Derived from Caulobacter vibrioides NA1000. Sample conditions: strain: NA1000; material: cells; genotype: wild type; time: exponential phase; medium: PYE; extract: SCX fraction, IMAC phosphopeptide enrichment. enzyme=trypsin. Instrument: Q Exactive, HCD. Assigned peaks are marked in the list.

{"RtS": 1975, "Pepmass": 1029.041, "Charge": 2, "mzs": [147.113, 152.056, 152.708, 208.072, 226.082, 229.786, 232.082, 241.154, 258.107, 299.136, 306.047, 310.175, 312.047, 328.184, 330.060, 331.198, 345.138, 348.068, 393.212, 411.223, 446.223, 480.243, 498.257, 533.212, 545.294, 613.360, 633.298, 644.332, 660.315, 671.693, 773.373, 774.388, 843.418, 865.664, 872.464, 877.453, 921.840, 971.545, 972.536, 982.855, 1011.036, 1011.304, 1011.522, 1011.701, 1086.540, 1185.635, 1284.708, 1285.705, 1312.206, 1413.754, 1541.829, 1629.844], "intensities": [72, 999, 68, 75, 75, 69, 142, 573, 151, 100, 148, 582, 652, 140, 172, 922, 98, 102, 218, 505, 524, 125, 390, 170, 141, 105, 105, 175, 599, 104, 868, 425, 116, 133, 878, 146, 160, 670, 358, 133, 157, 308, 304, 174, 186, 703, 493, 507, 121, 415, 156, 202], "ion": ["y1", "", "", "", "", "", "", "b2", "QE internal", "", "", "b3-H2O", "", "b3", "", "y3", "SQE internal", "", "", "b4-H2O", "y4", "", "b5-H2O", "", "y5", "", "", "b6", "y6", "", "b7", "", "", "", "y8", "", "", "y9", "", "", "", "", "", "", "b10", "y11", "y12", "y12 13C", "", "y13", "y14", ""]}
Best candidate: [Formyl]-IVSTSQEVDVVVLDVDPSK
Estimated confidence: 90%
Mods: formylation on the N-terminus; Chemical formula: C89H149N21O34; Theoretical neutral mass: 2056.0576 Da; Bond coverage: 13 of 18; Taxon: Caulobacter vibrioides; Observed mass: 2056.067 Da; Order not fixed by the main ion series: I1-V2, T4-S5, D9-V10, V12-L13, P17-S18